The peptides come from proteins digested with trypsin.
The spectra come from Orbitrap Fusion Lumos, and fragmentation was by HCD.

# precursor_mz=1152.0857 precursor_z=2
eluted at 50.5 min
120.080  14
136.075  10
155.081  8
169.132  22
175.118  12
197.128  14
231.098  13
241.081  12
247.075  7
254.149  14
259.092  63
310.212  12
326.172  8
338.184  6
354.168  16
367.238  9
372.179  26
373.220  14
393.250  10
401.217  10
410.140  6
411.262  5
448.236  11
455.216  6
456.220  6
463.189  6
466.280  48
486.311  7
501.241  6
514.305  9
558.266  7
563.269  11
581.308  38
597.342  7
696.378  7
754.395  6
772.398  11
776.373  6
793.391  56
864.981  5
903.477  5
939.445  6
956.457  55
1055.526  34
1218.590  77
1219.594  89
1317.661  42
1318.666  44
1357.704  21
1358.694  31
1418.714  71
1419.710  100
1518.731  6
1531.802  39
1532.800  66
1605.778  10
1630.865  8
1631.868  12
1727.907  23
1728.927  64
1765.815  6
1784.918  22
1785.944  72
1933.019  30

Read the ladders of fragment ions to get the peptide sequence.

With a charge of 2+, the precursor at m/z 1152.0857 amounts to 2302.157 Da as a neutral molecule.

y ions read from the C-terminal end; the starting point is water plus a proton (19.018):
y1 175.118: +156.100 = R
y2 338.184: +163.066 = Y
y3 466.280: +128.096 = K
y4 581.308: +115.028 = D
y6 793.391: +212.083 = a gap that may be D + P (this step gives no order)
y7 956.457: +163.066 = Y
y8 1055.526: +99.069 = V
y9 1218.590: +163.064 = Y
y10 1317.661: +99.071 = V
y11 1418.714: +101.053 = T
y12 1531.802: +113.088 = L/I
y13 1630.865: +99.063 = V
y14 1727.907: +97.042 = P
y15 1784.918: +57.011 = G
The last y ion falls 518.25 short of MH+, which corresponds to a gap that this step does not resolve

Reading from the N-terminal end, the b series starts at a proton (1.007):
b2 259.092: +258.085 = tentatively E + E
b3 372.179: +113.087 = L/I
b(n) 772.398: +400.219 = a gap that this step does not resolve

The complement of y 1784.918 lies 147.07 from b 372.179: F

Result: <258.085>LFGPVLTVYVY<212.083>DKYR, incomplete where a mass is shown. L stands for leucine or isoleucine, which have the same mass.

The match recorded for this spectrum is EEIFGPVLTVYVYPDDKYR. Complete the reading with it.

- EE: calculated 258.085, observed 258.085
- PD: calculated 212.080, observed 212.083
The peptide's calculated mass is 2302.152 Da.

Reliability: almost certain
Peak assignments: 120.080 -> imm(F); 136.075 -> imm(Y); 175.118 -> y1; 231.098 -> a2; 241.081 -> b2-H2O; 259.092 -> b2; 338.184 -> y2; 354.168 -> b3-H2O; 367.238 -> internal-GPVL; 372.179 -> b3; 411.262 -> internal-PVLT; 466.280 -> y3; 501.241 -> b4-H2O; 558.266 -> b5-H2O; 581.308 -> y4; 772.398 -> b7; 776.373 -> y6-NH3; 793.391 -> y6; 956.457 -> y7; 1055.526 -> y8; 1218.590 -> y9; 1219.594 -> y9 M+1; 1317.661 -> y10; 1318.666 -> y10 M+1; 1418.714 -> y11; 1419.710 -> y11 M+1; 1531.802 -> y12; 1532.800 -> y12 M+1; 1630.865 -> y13; 1631.868 -> y13 M+1; 1727.907 -> y14; 1784.918 -> y15